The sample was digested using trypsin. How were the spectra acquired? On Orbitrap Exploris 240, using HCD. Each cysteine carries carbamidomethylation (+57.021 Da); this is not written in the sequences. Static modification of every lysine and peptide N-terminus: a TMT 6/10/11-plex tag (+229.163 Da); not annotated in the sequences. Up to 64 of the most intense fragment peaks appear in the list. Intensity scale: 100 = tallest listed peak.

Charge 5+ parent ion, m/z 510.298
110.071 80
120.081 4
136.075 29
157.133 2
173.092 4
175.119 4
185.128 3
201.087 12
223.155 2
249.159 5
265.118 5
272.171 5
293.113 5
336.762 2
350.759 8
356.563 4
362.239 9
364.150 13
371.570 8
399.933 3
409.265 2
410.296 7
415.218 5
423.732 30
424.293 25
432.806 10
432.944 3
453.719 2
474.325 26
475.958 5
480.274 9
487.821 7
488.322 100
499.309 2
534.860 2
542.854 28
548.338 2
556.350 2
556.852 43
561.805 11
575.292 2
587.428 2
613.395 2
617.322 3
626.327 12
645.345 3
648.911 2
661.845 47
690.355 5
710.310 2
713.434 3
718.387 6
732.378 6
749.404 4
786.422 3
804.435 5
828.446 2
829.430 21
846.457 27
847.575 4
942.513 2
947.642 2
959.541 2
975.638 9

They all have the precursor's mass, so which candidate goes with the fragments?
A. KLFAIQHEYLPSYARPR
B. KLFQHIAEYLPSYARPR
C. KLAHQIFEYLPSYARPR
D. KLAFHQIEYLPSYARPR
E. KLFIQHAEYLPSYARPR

B, that is, KLFQHIAEYLPSYARPR.

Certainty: firm, 99%
Peak labels:
mz,ion
110.071,immonium H
120.081,immonium F
136.075,immonium Y
157.133,int(IA-CO)
173.092,int(AE-CO)
175.119,y1
185.128,int(IA)
201.087,int(AE)
265.118,int(EY-CO)
272.171,y2
293.113,int(EY)
350.759,b2++
364.150,int(AEY)
371.570,b5+++
409.265,b6+++
415.218,y7-NH3++
423.732,y7++
424.293,b3++
432.944,b7+++
475.958,b8+++
480.274,y8++
488.322,b4++
499.309,y4
548.338,b5-NH3++
556.852,b5++
561.805,y9++
575.292,int(PSYAR)
587.428,b1
613.395,b6++
617.322,y10-H2O++
626.327,y10++
645.345,y5-NH3
648.911,b7++
661.845,y11++
713.434,b8++
718.387,y12++
732.378,y6-NH3
749.404,y6
828.446,y7-H2O
829.430,y7-NH3
846.457,y7
847.575,b3
942.513,y8-NH3
947.642,a4
959.541,y8
975.638,b4